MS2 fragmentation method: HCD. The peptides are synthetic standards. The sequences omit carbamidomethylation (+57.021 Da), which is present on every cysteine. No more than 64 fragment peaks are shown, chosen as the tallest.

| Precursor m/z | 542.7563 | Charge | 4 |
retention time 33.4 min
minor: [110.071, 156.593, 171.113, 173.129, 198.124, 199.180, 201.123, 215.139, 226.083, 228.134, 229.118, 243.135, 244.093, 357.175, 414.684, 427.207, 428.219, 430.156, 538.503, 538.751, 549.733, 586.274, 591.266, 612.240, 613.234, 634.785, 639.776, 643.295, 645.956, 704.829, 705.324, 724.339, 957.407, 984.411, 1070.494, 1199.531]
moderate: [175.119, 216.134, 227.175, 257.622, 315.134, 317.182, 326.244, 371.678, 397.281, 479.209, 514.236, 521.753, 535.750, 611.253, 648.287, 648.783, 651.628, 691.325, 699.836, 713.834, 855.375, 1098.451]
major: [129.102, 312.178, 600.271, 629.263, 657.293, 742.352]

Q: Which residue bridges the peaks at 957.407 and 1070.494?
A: Taking the difference yields 113.087, in agreement with leucine or isoleucine (L/I), residue mass 113.084.

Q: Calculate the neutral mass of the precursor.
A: Subtract 1.00728 from the m/z and multiply the result by 4: 2166.996 Da.

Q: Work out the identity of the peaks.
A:
immonium H: 110.071
y2++: 156.593
internal-SL-CO: 173.129
y1: 175.119
b2-H2O: 198.124
internal-LL-CO: 199.180
internal-SL: 201.123
internal-EI-CO: 215.139
b2: 216.134
internal-EN-H2O: 226.083
internal-LL: 227.175
internal-NL: 228.134
internal-LD: 229.118
internal-EI: 243.135
internal-EN: 244.093
y4++: 257.622
y2: 312.178
y5++: 315.134
b6++: 357.175
y6++: 371.678
b7++: 414.684
y3: 427.207
y7++: 428.219
b8++: 479.209
y4: 514.236
b9++: 535.750
prec-NH3++++: 538.503
prec-NH3++++ isotope: 538.751
b10-H2O++: 591.266
b10++: 600.271
y5-H2O: 611.253
y5-NH3: 612.240
y5: 629.263
b11-H2O++: 648.287
b11-NH3++: 648.783
y16+++: 651.628
b11++: 657.293
b12-H2O++: 704.829
b12-NH3++: 705.324
b12++: 713.834
y6-H2O: 724.339
y6: 742.352
b8: 957.407
b9: 1070.494
b10: 1199.531

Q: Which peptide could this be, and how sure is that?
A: SKSLCHDEIENLLDSDHR
Confidence: almost certain